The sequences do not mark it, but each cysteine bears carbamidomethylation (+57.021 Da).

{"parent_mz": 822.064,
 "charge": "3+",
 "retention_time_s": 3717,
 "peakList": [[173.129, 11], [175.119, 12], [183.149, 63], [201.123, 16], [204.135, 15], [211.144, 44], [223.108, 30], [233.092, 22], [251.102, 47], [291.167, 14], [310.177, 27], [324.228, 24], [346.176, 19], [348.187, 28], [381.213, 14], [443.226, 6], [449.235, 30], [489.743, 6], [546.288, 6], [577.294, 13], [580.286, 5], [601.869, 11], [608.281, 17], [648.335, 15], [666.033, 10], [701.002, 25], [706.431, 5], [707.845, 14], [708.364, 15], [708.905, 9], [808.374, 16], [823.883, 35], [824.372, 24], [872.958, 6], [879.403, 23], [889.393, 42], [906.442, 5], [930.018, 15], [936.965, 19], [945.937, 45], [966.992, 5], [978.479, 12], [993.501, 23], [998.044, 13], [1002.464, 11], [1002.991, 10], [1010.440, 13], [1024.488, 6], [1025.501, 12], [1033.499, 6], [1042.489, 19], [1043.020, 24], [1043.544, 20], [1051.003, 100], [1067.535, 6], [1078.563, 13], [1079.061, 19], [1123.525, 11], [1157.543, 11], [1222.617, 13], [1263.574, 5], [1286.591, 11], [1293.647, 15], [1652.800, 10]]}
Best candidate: YSIPIIMHDRDLMACAQTGSGK [firm, 99%]
Mods: only the fixed ones; Elemental formula: C104H170N30O33S3; Theoretical neutral mass: 2463.1709 Da; Explained intensity: 62%; Backbone bonds with an ion: 16 of 21; Protein's organism: Dreissena polymorpha; Order taken from the database: Y1-S2, H8-D11, G21-K22
Explained peaks: 204.135 is y2, 291.167 is y3, 348.187 is y4, 449.235 is y5, 577.294 is y6, 648.335 is y7, 808.374 is y8, 879.403 is y9, 1010.440 is y10, 1123.525 is y11, 823.883 is y15++, 889.393 is y16++, 945.937 is y17++, 1002.464 is y18++, 1051.003 is y19++, 701.002 is y19+++, 251.102 is b2, 1042.489 is y19-NH3++, 233.092 is b2-H2O, 346.176 is b3-H2O, 443.226 is b4-H2O, 223.108 is a2, 173.129 is int. SI-CO, 183.149 is int. IP-CO, 201.123 is int. SI, 211.144 is int. IP, 324.228 is int. IPI

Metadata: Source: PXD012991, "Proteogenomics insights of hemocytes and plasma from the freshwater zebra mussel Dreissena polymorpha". Sample source (organism): Dreissena polymorpha. The enzyme used for digestion was trypsin. Instrument used: Q Exactive.